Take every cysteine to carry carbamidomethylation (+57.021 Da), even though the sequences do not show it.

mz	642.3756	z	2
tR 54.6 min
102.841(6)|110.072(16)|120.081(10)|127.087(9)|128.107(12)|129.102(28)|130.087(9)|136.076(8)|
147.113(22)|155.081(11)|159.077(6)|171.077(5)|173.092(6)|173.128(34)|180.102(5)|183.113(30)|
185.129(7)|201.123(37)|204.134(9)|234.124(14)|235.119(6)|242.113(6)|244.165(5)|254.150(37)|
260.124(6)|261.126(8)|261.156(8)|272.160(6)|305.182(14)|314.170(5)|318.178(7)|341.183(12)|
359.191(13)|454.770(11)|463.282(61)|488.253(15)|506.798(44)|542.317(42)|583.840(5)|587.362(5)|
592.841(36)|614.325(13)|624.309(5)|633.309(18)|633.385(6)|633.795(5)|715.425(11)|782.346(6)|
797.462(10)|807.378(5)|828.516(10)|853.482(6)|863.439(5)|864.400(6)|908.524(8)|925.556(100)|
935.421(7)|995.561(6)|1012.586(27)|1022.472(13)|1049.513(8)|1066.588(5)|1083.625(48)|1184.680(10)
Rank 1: VTASPLQRLGNK (almost certain)
Mods: none
Molecular formula: C55H98N18O17
Theoretical neutral mass: 1282.7357 Da
Error: +0.7 ppm
Intensity explained: 72%
Cleavages seen: 10 of 11
Protein's organism: Homo sapiens
Residues the ladder does not order: P5-L6
Assignments:
147.113 y(1)
261.156 y(2)
318.178 y(3)
587.362 y(5)
715.425 y(6)
925.556 y(8)
463.282 y(8)(2+)
1012.586 y(9)
506.798 y(9)(2+)
1083.625 y(10)
542.317 y(10)(2+)
1184.680 y(11)
592.841 y(11)(2+)
201.123 b(2)
272.160 b(3)
359.191 b(4)
853.482 b(8)
129.102 y(1)-H2O
130.087 y(1)-NH3
908.524 y(8)-NH3
454.770 y(8)-NH3(2+)
995.561 y(9)-NH3
583.840 y(11)-H2O(2+)
183.113 b(2)-H2O
254.150 b(3)-H2O
341.183 b(4)-H2O
173.128 a(2)
244.165 a(3)
155.081 internal TA-H2O
159.077 internal AS
173.092 internal TA
242.113 internal TAS-H2O
260.124 internal TAS

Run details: Source organism: Homo sapiens. Conditions of this sample: material: brain; extract: sarkosyl-insoluble fraction; method: label-free LC-MS/MS, Q Exactive Plus. The proteins had been digested by trypsin. MS/MS fragmentation: HCD.